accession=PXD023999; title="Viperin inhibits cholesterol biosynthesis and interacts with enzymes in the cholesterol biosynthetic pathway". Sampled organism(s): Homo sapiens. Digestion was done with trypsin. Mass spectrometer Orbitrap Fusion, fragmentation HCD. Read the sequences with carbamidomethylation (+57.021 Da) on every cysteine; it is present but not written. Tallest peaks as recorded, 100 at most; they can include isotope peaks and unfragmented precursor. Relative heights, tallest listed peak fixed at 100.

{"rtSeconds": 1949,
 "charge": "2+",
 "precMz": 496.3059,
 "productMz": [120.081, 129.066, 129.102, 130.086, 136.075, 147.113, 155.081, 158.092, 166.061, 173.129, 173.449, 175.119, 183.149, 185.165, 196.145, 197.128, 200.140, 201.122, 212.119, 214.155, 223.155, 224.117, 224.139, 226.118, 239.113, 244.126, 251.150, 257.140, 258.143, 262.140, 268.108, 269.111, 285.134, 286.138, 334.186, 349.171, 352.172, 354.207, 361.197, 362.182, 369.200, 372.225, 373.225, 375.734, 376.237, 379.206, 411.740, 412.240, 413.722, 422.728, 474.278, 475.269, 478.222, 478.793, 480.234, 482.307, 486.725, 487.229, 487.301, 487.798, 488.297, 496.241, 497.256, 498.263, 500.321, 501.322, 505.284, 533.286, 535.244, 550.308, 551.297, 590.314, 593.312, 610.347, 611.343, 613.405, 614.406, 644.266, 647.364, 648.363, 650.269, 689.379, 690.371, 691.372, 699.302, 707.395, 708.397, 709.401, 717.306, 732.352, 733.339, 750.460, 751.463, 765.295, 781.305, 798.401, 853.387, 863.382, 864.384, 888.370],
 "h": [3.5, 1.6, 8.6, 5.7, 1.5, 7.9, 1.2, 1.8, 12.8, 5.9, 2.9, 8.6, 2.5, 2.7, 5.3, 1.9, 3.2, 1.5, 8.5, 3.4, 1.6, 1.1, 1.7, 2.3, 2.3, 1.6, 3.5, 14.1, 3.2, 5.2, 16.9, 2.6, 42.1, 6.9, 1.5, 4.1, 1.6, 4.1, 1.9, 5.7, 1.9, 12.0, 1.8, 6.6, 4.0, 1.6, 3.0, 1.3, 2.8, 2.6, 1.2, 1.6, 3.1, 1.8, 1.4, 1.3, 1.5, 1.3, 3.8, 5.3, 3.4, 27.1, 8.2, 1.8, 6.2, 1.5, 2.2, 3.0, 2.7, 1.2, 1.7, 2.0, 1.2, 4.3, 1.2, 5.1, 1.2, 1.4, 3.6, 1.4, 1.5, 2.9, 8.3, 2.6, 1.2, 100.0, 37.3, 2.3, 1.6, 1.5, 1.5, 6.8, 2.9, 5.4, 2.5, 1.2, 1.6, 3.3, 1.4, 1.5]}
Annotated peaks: {"147.11": "y1", "372.23": "y4", "500.32": "y5", "613.41": "y6", "750.46": "y7", "375.73": "y7^2", "379.21": "b3", "129.10": "y1-H2O", "130.09": "y1-NH3", "200.14": "y2-H2O", "201.12": "y2-NH3", "224.14": "b2-H2O", "361.20": "b3-H2O", "362.18": "b3-NH3", "474.28": "b4-H2O", "475.27": "b4-NH3", "214.16": "a2", "487.30": "p-H2O^2", "487.80": "p-NH3^2", "373.23": "y4 13C", "376.24": "y7^2 13C", "488.30": "p-NH3^2 13C", "501.32": "y5 13C", "614.41": "y6 13C", "751.46": "y7 13C"}
Hits:
1. QIHIKPGAK: almost certain, 99%
PTMs: none; Chemical formula: C45H78N14O11; Calculated monoisotopic mass: 990.5974 Da; Matched intensity: 19%; Cleavages seen: 5 of 8; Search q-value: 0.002; Protein match: rRNA 2'-O-methyltransferase fibrillarin (FBL, P22087)